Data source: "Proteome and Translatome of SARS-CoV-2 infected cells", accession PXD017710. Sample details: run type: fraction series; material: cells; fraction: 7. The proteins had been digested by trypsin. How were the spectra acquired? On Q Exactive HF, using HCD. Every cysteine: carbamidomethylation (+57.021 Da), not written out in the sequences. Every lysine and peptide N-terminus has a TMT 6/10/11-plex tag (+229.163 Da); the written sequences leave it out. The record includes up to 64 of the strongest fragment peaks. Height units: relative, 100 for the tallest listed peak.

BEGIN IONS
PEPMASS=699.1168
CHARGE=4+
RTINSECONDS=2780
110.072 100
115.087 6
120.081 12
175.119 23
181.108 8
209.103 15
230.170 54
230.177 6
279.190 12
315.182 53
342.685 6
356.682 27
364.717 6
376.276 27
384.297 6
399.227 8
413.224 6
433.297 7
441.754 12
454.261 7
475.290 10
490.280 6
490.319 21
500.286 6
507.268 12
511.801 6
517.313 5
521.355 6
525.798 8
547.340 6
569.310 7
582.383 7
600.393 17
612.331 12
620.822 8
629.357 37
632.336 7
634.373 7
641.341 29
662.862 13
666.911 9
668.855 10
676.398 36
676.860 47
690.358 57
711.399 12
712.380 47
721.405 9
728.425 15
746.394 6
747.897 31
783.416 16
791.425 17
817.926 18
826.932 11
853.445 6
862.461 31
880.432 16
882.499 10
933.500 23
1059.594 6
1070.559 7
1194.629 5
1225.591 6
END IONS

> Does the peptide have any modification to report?
The answer is no.

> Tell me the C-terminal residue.
That is lysine (K).

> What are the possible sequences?
RQDVPGPASSGAAAASAHAADWNK
Chance of being right: 0.99
Could also be: -

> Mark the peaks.
  110.07 imm. H
  181.11 internal-AH-CO
  209.10 internal-AH
  230.17 intact tag
  315.18 b3^2
  364.72 b4^2
  376.28 y1
  441.75 b6^2
  490.28 b7^2
  490.32 y2
  525.80 b8^2
  569.31 b9^2
  612.33 b3-NH3
  629.36 b3
  632.34 b11-H2O^2
  641.34 b11^2
  676.40 y3
  676.86 b12^2
  711.40 b4-NH3
  712.38 b13^2
  728.43 b4
  747.90 b14^2
  783.42 b15^2
  791.43 y4
  817.93 b16-H2O^2
  826.93 b16^2
  853.45 b17-H2O^2
  862.46 y5
  882.50 b6
  933.50 y6
  1070.56 y7

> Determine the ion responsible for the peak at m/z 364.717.
The peak at m/z 364.717 is b4^2: the first 4 residues (RQDV), charge 2+.